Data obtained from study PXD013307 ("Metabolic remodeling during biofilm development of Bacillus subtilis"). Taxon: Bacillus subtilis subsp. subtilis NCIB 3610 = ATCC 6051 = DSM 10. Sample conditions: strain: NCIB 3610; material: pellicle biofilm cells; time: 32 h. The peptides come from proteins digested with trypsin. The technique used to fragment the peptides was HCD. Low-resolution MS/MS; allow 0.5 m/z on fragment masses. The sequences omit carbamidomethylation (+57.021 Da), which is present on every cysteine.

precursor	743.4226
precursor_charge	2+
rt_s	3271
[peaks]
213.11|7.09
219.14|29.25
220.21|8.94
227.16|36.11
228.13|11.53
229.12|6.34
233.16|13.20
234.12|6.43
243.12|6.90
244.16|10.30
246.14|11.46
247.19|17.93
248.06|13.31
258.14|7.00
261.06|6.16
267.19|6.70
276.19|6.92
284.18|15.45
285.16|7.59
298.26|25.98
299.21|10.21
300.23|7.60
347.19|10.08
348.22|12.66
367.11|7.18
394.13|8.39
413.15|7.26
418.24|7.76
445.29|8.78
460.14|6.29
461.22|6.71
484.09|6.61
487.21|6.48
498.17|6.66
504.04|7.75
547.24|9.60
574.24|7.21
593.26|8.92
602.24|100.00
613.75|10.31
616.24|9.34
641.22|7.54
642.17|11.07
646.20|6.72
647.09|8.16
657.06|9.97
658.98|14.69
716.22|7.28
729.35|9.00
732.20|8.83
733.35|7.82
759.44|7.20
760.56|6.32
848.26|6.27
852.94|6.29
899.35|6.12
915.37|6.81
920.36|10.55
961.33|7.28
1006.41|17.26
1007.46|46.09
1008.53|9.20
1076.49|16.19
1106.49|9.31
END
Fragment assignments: 246.14 = y2, 347.19 = y3, 418.24 = y4, 547.24 = y5, 646.20 = y6, 759.44 = y7, 460.14 = y8^2, 1006.41 = y9, 602.24 = y11^2, 284.18 = b3
Ranked matches: {"LGLPVSCIVEATVK": 0.99}
Modifications: only the fixed ones; Chemical formula: C66H116N16O20S; Precursor mass error: +2.3 ppm; Matched intensity: 25%; Backbone bonds with an ion: 9 of 13; From protein: HTH-type transcriptional regulator LrpC (lrpC, P96582); Protein positions: 61-74; Organism: Bacillus subtilis